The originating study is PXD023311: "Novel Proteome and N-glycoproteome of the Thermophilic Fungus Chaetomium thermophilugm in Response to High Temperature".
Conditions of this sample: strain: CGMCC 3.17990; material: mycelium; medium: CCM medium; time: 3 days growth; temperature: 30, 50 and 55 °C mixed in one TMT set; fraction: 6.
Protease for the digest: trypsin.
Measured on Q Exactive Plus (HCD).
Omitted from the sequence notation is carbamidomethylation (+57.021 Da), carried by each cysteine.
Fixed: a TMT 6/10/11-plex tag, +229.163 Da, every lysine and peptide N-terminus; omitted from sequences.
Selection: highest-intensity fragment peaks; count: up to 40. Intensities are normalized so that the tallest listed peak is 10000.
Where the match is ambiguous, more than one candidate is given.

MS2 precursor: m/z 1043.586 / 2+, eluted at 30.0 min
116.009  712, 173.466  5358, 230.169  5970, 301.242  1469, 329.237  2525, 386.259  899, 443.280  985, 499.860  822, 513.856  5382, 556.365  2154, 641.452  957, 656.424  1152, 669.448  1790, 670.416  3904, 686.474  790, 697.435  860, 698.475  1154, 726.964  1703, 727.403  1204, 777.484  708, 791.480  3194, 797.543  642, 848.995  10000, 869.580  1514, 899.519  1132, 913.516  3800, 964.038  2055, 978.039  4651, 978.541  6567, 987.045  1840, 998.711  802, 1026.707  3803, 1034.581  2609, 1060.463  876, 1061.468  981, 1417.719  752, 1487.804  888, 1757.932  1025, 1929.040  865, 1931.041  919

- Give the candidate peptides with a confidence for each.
    VGGLLKPSELEDEEL, 0.99

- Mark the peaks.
  230.17	cleaved tag
301.24	a1
329.24	b1
386.26	b2
443.28	b3
556.37	b4
641.45	a5
669.45	b5
670.42	b9(2+)
726.96	b10(2+)
791.48	b11(2+)
849.00	b12(2+)
913.52	b13(2+)
978.04	b14(2+)
978.54	b14(2+) M+1
998.71	a6
1026.71	b6
1034.58	p-H2O(2+)
1060.46	y9
1061.47	y9 M+1
1417.72	y10
1757.93	y14

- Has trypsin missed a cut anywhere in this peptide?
  Missed cleavages: none.

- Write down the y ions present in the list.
  y9, y10 and y14.